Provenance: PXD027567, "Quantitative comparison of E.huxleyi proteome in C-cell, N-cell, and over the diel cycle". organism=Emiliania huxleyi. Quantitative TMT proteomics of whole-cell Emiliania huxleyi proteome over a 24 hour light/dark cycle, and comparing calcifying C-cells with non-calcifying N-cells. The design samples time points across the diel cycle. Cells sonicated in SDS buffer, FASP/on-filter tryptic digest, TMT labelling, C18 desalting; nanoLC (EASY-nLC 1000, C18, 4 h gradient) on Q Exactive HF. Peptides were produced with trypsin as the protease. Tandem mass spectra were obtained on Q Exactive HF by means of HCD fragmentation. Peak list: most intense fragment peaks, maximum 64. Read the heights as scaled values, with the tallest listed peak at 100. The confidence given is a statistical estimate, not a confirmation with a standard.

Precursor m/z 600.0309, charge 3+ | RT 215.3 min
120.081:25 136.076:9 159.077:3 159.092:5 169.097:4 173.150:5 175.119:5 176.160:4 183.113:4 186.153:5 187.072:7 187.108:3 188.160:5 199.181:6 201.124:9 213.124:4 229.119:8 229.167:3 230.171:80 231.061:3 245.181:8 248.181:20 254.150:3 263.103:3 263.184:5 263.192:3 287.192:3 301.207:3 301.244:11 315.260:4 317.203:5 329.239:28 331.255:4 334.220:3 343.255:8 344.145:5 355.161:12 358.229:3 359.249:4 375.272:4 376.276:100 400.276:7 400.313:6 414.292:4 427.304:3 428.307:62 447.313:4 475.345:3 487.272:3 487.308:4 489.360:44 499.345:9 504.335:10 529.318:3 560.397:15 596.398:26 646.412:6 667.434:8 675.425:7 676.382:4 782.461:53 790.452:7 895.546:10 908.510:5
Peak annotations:
  376.276 y1 +K[TMT6plex]
  489.360 y2 +L
  245.181 y2^2+
  560.397 y3 +A
  675.425 y4 +D
  790.452 y5 +D
  329.239 b1 +[TMT6plex]-V
  428.307 b2 +V
  596.398 b4 +PA
  667.434 b5 +A
  782.461 b6 +D
  895.546 b7 +L
  359.249 y1-NH3
  301.244 a1
  400.313 a2
  159.077 int AD-CO
  169.097 int PA
  187.072 int AD
  201.124 int DL-CO
  229.119 int DL
  231.061 int DD
  344.145 int LDD
  355.161 int PAAD
  230.171 intact tag
Best candidate: [TMT6plex]-VVPAADLLDDALK[TMT6plex]
Match confidence: 0.99
Modifications: a TMT 6/10/11-plex tag on the N-terminus and a TMT 6/10/11-plex tag on K13 | Chemical formula: C76[13C]8H142N16[15N]2O24 | Precursor mass error: +3.1 ppm | Intensity explained: 70% | Backbone bonds with an ion: 11 of 12 | Residues whose order the peaks leave open: P3-A4